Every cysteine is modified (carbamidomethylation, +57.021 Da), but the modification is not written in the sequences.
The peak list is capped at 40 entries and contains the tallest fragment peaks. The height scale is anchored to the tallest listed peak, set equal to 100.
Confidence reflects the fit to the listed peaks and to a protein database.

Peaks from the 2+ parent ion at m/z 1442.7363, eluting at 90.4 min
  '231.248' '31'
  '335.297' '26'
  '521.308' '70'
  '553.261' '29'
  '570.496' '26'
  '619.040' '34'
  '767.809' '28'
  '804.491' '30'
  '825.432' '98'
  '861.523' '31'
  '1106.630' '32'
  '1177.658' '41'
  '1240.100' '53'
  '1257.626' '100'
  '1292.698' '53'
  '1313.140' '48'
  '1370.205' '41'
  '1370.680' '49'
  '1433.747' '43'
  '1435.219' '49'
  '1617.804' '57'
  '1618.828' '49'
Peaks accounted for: 521.308: y4, 804.491: y7, 825.432: b7, 1106.630: y10, 1177.658: y11, 1257.626: y24 2+, 1292.698: y12, 1313.140: b25 2+, 1433.747: p-H2O 2+, 1617.804: y15
Sequences that fit:
1) KIEPELDGSAQVTSHDASTNGLINFIK | 0.90
Modifications: none
Elemental formula: C125H202N34O44
Theoretical neutral mass: 2883.4614 Da
Intensity explained: 56%
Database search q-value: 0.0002
Protein match: Glucose-6-phosphate isomerase (GPI, P06744)
Organism: Homo sapiens
Precursor neutral mass: 2883.458 Da

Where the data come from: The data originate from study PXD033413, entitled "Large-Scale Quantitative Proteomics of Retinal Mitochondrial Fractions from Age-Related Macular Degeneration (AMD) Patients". organism=Homo sapiens. Recorded for this sample: material: retinal pigment epithelium, organelle-enriched fraction; clinical group: early AMD (Minnesota Grading System stage 2). enzyme=trypsin. Tandem mass spectra were obtained on Orbitrap Fusion Lumos.